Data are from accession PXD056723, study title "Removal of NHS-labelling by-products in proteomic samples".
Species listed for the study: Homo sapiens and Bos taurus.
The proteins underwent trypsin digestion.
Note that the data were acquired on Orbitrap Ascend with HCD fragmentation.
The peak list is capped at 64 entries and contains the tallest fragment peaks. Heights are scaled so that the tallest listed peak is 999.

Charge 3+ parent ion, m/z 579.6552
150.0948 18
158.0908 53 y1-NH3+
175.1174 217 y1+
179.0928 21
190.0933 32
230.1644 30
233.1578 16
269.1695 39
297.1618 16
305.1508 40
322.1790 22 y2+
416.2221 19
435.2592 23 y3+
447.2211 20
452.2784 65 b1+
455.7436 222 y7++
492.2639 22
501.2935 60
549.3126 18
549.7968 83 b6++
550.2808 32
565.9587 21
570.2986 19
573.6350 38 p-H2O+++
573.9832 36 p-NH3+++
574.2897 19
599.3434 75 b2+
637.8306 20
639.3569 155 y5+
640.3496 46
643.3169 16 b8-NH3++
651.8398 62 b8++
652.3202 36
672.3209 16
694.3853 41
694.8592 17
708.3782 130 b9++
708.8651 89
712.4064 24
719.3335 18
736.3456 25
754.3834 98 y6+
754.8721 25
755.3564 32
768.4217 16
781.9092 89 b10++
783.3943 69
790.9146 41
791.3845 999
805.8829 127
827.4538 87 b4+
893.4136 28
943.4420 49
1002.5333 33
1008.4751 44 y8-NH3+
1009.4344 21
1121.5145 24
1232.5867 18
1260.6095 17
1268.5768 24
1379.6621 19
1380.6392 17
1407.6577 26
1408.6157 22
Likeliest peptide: [TMTpro]-FFLDRDGFLFR
Probability: 90%
Modifications: a TMTpro tag on the N-terminus
Theoretical neutral mass: 1735.9371 Da
Precursor mass error: +3.9 ppm
Matched intensity: 39%
Bonds covered: 8 of 10
Order not shown by the fragments: L3-D4, G7-F8